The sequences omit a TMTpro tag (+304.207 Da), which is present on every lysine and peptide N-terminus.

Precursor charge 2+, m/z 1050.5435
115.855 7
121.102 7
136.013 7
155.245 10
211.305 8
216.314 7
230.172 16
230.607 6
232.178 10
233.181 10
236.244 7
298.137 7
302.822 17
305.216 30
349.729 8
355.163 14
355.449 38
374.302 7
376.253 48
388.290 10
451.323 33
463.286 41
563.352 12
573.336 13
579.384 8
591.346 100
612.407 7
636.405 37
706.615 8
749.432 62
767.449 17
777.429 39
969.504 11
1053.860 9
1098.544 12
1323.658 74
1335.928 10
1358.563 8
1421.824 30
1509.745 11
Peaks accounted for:
b3	591.346
y9	1323.658
y4-H2O	749.432
b1	376.253
b2	463.286
b4	777.429
y3	636.405
y1	451.323
tag ion	305.216
y4	767.449
internal PQE	355.163
b3-H2O	573.336
a3	563.352
y7	1098.544
y10	1509.745
y6	969.504
y2	579.384
ID: ASQWPQESDMGQK
Certainty: near certain, 99%
Runners-up: -
Mods: only the fixed ones | Elemental formula: C78[13C]14H144N20[15N]4O29S | Calculated monoisotopic mass: 2099.0603 Da | Precursor error: +5.8 ppm | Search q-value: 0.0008 | Precursor neutral mass: 2099.072 Da | Order not shown by the fragments: P5-Q6, S8-D9

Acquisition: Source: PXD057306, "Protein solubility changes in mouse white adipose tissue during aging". The sample material stems from Mus musculus. Experimental condition: run type: fraction series; material: white adipose tissue; fraction: basic pH reverse phase fraction 26. Digestion: trypsin. Spectra were recorded on Q Exactive HF using HCD fragmentation.